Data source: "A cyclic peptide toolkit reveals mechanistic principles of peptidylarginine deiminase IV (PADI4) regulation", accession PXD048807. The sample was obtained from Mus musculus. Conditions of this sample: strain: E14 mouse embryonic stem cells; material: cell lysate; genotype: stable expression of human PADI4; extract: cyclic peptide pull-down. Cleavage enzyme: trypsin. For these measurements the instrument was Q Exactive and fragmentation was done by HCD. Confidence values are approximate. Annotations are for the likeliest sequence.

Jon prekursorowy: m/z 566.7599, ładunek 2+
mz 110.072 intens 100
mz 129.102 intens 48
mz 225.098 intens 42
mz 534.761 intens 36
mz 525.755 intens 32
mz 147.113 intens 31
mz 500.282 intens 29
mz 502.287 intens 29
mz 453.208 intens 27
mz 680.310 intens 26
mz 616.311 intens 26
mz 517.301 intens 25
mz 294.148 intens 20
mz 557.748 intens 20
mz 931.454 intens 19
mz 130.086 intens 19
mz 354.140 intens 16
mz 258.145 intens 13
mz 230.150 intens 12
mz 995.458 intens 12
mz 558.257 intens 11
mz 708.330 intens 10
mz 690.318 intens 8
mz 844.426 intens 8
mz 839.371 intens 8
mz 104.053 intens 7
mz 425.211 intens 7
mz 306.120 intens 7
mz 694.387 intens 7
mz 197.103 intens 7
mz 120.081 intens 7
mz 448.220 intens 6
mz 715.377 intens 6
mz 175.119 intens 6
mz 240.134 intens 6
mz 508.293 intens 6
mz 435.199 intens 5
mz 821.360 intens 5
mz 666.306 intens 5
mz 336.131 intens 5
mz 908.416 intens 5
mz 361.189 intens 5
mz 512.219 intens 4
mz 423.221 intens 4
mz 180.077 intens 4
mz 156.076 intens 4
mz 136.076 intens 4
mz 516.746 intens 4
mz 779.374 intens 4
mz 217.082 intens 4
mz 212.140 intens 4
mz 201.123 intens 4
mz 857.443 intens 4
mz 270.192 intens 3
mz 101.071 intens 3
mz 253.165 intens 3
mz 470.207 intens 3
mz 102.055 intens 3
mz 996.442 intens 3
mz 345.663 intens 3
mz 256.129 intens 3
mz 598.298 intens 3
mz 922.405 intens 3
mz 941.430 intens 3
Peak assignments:
147.11 y1
294.15 y2
512.22 y4
680.31 y6
779.37 y7
908.42 y8
995.46 y9
225.10 b2
354.14 b3
453.21 b4
708.33 b7
839.37 b8
129.10 y1-H2O
130.09 y1-NH3
230.15 y2-CH4SO
361.19 y3-CH4SO
448.22 y4-CH4SO
616.31 y6-CH4SO
715.38 y7-CH4SO
844.43 y8-CH4SO
931.45 y9-CH4SO
336.13 b3-H2O
435.20 b4-H2O
690.32 b7-H2O
345.66 b7-H2O^2+
821.36 b8-H2O
922.41 b9-CH4SO
197.10 a2
425.21 a4
534.76 prec-CH4SO^2+
557.75 prec-H2O^2+
217.08 int(SE)
256.13 int(PAS)
102.06 imm(E)
104.05 imm(M)
110.07 imm(H)
Call: HSEVPASMM(+15.99)K
Assignment confidence: very strong, 99%
Alternative assignments: n/a
Modified residues: oxidation on M9 | Chemical formula: C46H77N13O16S2 | Calculated mass: 1131.5053 Da | Precursor error: -0.0 ppm | Explained intensity: 71% | Cleavages seen: 8 of 9 | Protein match: LINE-1 type transposase domain-containing protein 1 (L1td1, Q587J6) | Measured neutral mass: 1131.505 Da